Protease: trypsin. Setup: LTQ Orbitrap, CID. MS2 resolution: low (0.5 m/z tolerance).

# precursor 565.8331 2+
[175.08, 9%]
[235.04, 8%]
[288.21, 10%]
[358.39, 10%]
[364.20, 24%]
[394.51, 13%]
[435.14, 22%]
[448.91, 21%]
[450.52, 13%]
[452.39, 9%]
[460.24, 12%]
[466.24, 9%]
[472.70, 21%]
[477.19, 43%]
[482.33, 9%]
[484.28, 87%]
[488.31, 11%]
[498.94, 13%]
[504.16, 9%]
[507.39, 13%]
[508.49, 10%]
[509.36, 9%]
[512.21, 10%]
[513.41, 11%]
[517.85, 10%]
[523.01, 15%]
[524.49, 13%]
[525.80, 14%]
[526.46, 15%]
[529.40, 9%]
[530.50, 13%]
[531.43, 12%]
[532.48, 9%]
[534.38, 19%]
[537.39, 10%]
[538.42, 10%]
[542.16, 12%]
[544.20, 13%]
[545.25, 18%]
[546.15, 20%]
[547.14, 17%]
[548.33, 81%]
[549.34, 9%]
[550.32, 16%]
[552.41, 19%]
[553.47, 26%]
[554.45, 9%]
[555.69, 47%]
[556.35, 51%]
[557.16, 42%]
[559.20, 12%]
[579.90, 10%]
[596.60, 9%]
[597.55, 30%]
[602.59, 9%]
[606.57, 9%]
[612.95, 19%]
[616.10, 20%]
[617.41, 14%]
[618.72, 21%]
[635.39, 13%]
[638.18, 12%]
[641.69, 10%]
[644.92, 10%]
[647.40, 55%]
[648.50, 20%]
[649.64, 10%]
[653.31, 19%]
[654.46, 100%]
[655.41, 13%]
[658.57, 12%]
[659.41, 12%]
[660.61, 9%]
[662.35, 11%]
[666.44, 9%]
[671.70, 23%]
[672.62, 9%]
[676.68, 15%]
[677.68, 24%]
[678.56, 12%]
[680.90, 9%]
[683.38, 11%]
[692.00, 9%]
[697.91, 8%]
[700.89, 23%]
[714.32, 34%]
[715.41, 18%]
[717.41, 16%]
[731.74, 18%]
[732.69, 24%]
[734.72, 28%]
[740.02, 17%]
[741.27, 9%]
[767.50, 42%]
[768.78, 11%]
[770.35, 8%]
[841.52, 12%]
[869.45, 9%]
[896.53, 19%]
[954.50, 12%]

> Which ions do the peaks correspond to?
175.08 = y1 | 288.21 = y2 | 484.28 = y4 | 597.55 = y5 | 654.46 = y6 | 767.50 = y7 | 896.53 = y8 | 235.04 = b2 | 364.20 = b3 | 477.19 = b4 | 534.38 = b5 | 647.40 = b6 | 556.35 = precursor-H2O^2 | 648.50 = b6 M+1 | 655.41 = y6 M+1

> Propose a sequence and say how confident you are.
AYEIGLPVIR (confidence 99%)

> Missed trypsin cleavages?
No missed cleavages.

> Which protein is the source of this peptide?
Caffeoyl-CoA O-methyltransferase (KIW84_011252, A0A9D4YM77, Pisum sativum), residues 108 to 117.

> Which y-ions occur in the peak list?
y1, y2, y4, y5, y6, y7 and y8.

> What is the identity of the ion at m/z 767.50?
For m/z 767.50, the assignment is y7: the last 7 residues (IGLPVIR), charge 1+.